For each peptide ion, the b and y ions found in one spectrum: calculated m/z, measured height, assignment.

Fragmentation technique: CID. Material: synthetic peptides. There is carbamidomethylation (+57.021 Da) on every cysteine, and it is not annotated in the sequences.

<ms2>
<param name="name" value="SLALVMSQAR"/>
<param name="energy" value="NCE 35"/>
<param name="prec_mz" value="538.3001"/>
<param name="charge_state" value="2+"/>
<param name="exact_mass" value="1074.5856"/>
<mz>175.119 201.123 246.156 272.160 296.647 346.181 374.215 385.245 438.242 461.247 484.313 592.287 615.353 691.356 702.385 804.440 830.444 875.477 901.481 988.561</mz>
<intensity>0.10 0.14 0.12 0.28 0.04 0.03 0.29 0.30 0.24 0.65 0.56 0.98 0.47 1.00 0.22 0.22 0.15 0.21 0.11 0.01</intensity>
<label>"y(1)" "b(2)" "y(2)" "b(3)" "y(5)^2" "y(6)^2" "y(3)" "b(4)" "y(8)^2" "y(4)" "b(5)" "y(5)" "b(6)" "y(6)" "b(7)" "y(7)" "b(8)" "y(8)" "b(9)" "y(9)"</label>
</ms2>

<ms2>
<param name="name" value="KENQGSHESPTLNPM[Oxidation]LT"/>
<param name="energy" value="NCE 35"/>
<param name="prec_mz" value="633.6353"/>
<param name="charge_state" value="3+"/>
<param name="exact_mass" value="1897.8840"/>
<mz>233.150 258.145 279.138 372.188 380.185 391.183 455.704 477.238 499.220 500.246 591.281 598.271 628.303 644.300 654.813 671.819 700.330 704.365 711.834 760.360 764.359 781.359 805.412 821.380 833.878 885.902 890.420 902.465 910.401 989.497 997.433 1094.486 1118.540 1308.618 1342.631 1399.652 1422.661</mz>
<intensity>0.04 0.01 0.02 0.02 0.01 0.03 0.11 0.22 0.20 0.08 0.11 0.12 0.01 0.01 0.13 0.01 0.03 0.01 1.00 0.03 0.01 0.02 0.01 0.01 1.00 0.04 0.38 0.01 0.01 0.01 0.04 0.01 0.01 0.01 0.01 0.01 0.01</intensity>
<label>"y(2)" "b(2)" "b(5)^2" "b(3)" "y(3)" "b(7)^2" "b(8)^2" "y(4)" "b(9)^2" "b(4)" "y(5)" "b(11)^2" "y(11)^2" "b(6)" "b(12)^2" "y(12)^2" "y(13)^2" "y(6)" "b(13)^2" "b(14)^2" "y(14)^2" "b(7)" "y(7)" "y(15)^2" "b(15)^2" "y(16)^2" "b(16)^2" "y(8)" "b(8)" "y(9)" "b(9)" "b(10)" "y(10)" "b(12)" "y(12)" "y(13)" "b(13)"</label>
</ms2>

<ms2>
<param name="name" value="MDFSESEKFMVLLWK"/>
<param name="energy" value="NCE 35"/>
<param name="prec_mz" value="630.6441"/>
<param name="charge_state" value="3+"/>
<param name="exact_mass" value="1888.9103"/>
<mz>223.642 247.075 329.718 333.192 394.143 395.238 446.276 468.772 477.697 481.175 532.820 551.232 559.360 597.341 610.218 616.752 640.857 658.429 666.286 705.378 722.828 748.895 779.370 789.469 822.429 826.292 872.410 879.942 936.538 954.387 1064.633 1101.456 1193.675 1232.496 1280.707 1331.565 1409.750</mz>
<intensity>0.01 0.10 0.01 0.02 0.03 0.02 0.05 0.02 0.01 0.02 0.02 0.04 0.09 0.01 0.03 0.05 0.03 0.12 0.02 0.08 0.03 0.23 0.01 0.06 1.00 0.02 0.03 0.86 0.03 0.02 0.01 0.02 0.01 0.01 0.01 0.01 0.01</intensity>
<label>"y(3)^2" "b(2)" "y(5)^2" "y(2)" "b(3)" "y(6)^2" "y(3)" "y(7)^2" "b(8)^2" "b(4)" "y(8)^2" "b(9)^2" "y(4)" "y(9)^2" "b(5)" "b(10)^2" "y(10)^2" "y(5)" "b(11)^2" "y(11)^2" "b(12)^2" "y(12)^2" "b(13)^2" "y(6)" "y(13)^2" "b(7)" "b(14)^2" "y(14)^2" "y(7)" "b(8)" "y(8)" "b(9)" "y(9)" "b(10)" "y(10)" "b(11)" "y(11)"</label>
</ms2>

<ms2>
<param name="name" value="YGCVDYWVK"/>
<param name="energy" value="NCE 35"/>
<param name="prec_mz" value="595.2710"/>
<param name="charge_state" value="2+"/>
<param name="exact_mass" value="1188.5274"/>
<mz>221.092 246.181 298.166 381.123 405.213 432.261 480.191 485.229 513.739 595.218 595.324 710.351 758.281 809.419 944.361 969.450 1026.471 1043.429</mz>
<intensity>0.13 0.10 0.01 0.60 0.02 0.22 0.13 0.99 0.03 0.01 0.01 1.00 0.06 0.94 0.08 0.41 0.34 0.21</intensity>
<label>"b(2)" "y(2)" "y(4)^2" "b(3)" "y(6)^2" "y(3)" "b(4)" "y(7)^2" "y(8)^2" "b(5)" "y(4)" "y(5)" "b(6)" "y(6)" "b(7)" "y(7)" "y(8)" "b(8)"</label>
</ms2>

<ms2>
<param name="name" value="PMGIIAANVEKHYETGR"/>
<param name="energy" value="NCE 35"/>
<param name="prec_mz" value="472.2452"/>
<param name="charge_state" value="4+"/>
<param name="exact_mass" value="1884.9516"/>
<mz>167.098 175.119 229.101 232.140 286.122 297.487 313.151 333.188 340.502 373.524 381.680 399.206 411.539 421.229 435.218 445.728 458.897 462.231 475.583 496.592 510.249 512.290 518.598 534.286 552.280 553.293 559.783 562.810 571.287 583.327 596.974 616.805 625.294 631.340 652.323 654.364 687.842 712.871 744.384 762.353 768.407 777.393 829.436 856.427 867.476 890.448 894.957 996.518 1019.490 1118.559</mz>
<intensity>0.01 0.03 0.08 0.02 0.06 0.04 0.07 0.10 0.02 0.06 0.09 0.15 0.18 0.07 0.26 0.14 0.19 0.08 0.01 0.18 0.11 0.17 0.08 0.06 0.08 1.00 0.19 0.18 0.11 0.20 0.43 0.54 0.07 0.05 0.23 0.07 0.20 0.01 0.16 0.06 0.08 0.01 0.05 0.01 0.01 0.01 0.01 0.01 0.01 0.01</intensity>
<label>"y(3)^2" "y(1)" "b(2)" "y(2)" "b(3)" "y(7)^3" "y(5)^2" "y(3)" "y(8)^3" "y(9)^3" "y(6)^2" "b(4)" "y(10)^3" "b(12)^3" "y(11)^3" "y(7)^2" "y(12)^3" "y(4)" "b(13)^3" "y(13)^3" "y(8)^2" "b(5)" "b(14)^3" "y(14)^3" "b(15)^3" "y(15)^3" "y(9)^2" "b(11)^2" "b(16)^3" "b(6)" "y(16)^3" "y(10)^2" "y(5)" "b(12)^2" "y(11)^2" "b(7)" "y(12)^2" "b(13)^2" "y(13)^2" "y(6)" "b(8)" "b(14)^2" "y(15)^2" "b(16)^2" "b(9)" "y(7)" "y(16)^2" "b(10)" "y(8)" "y(9)"</label>
</ms2>

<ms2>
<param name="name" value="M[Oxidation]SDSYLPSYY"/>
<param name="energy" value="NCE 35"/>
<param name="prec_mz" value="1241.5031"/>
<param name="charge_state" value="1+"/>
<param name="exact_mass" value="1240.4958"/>
<mz>345.145 350.102 432.177 437.134 529.229 600.197 642.313 713.281 805.377 810.334 892.409 897.366 1007.436 1060.429 1094.468</mz>
<intensity>0.01 0.01 0.01 0.01 1.00 0.06 0.36 0.83 0.04 0.05 0.02 0.08 0.01 0.77 0.01</intensity>
<label>"y(2)" "b(3)" "y(3)" "b(4)" "y(4)" "b(5)" "y(5)" "b(6)" "y(6)" "b(7)" "y(7)" "b(8)" "y(8)" "b(9)" "y(9)"</label>
</ms2>

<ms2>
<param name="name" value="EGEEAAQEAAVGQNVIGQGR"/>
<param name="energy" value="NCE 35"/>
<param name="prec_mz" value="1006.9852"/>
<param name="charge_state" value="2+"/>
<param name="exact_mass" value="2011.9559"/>
<mz>316.114 360.199 417.220 514.286 516.194 530.305 587.231 629.373 715.289 743.416 749.392 784.911 844.332 871.474 913.953 915.369 928.496 942.464 986.406 1027.564 1085.475 1098.601 1142.496 1169.639 1270.555 1298.681 1426.740 1483.666 1497.777 1653.771 1781.830 1838.852</mz>
<intensity>0.01 0.03 0.17 0.01 0.02 0.16 0.02 0.06 0.06 0.12 0.01 0.01 0.07 0.11 0.01 0.14 1.00 0.01 0.15 0.31 0.34 0.25 0.04 0.14 0.09 0.14 0.07 0.07 0.05 0.02 0.08 0.02</intensity>
<label>"b(3)" "y(3)" "y(4)" "y(10)^2" "b(5)" "y(5)" "b(6)" "y(6)" "b(7)" "y(7)" "y(15)^2" "y(16)^2" "b(8)" "y(8)" "y(18)^2" "b(9)" "y(9)" "y(19)^2" "b(10)" "y(10)" "b(11)" "y(11)" "b(12)" "y(12)" "b(13)" "y(13)" "y(14)" "b(15)" "y(15)" "b(17)" "b(18)" "b(19)"</label>
</ms2>

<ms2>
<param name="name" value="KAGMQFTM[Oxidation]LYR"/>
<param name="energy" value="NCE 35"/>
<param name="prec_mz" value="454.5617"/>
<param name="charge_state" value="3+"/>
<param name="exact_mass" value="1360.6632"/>
<mz>129.084 175.119 200.139 226.137 257.161 258.634 299.655 332.168 338.182 350.178 382.692 388.201 423.713 451.266 487.742 512.751 516.260 553.262 581.773 594.283 598.302 617.291 663.328 699.349 764.376 846.418 911.411</mz>
<intensity>0.07 0.23 0.01 0.09 0.01 0.10 0.29 0.18 0.54 0.65 0.85 0.33 0.36 0.25 0.20 0.29 0.47 0.06 0.09 0.06 1.00 0.21 0.30 0.45 0.09 0.17 0.04</intensity>
<label>"b(3)^2" "y(1)" "b(2)" "y(3)^2" "b(3)" "b(5)^2" "y(4)^2" "b(6)^2" "y(2)" "y(5)^2" "b(7)^2" "b(4)" "y(6)^2" "y(3)" "y(7)^2" "b(9)^2" "b(5)" "y(8)^2" "y(9)^2" "b(10)^2" "y(4)" "y(10)^2" "b(6)" "y(5)" "b(7)" "y(6)" "b(8)"</label>
</ms2>

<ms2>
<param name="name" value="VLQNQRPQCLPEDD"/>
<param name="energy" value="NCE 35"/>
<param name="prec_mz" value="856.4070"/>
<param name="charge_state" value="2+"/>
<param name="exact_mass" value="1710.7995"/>
<mz>249.072 341.218 378.114 455.261 475.167 562.785 565.251 583.320 588.251 619.327 629.280 667.854 732.375 739.421 748.282 750.331 789.888 806.873 836.474 876.340 964.532 973.393 1124.563 1129.494 1237.647 1257.553 1334.700 1371.596 1463.742 1499.654 1612.738</mz>
<intensity>0.01 0.01 0.01 0.02 0.64 0.01 0.01 0.02 0.08 0.05 0.01 0.03 0.14 0.27 0.05 0.12 0.20 0.02 0.01 0.01 0.10 0.23 0.10 0.08 1.00 0.01 0.01 0.05 0.01 0.01 0.01</intensity>
<label>"y(2)" "b(3)" "y(3)" "b(4)" "y(4)" "b(9)^2" "y(9)^2" "b(5)" "y(5)" "b(10)^2" "y(10)^2" "b(11)^2" "b(12)^2" "b(6)" "y(6)" "y(12)^2" "b(13)^2" "y(13)^2" "b(7)" "y(7)" "b(8)" "y(8)" "b(9)" "y(9)" "b(10)" "y(10)" "b(11)" "y(11)" "b(12)" "y(12)" "y(13)"</label>
</ms2>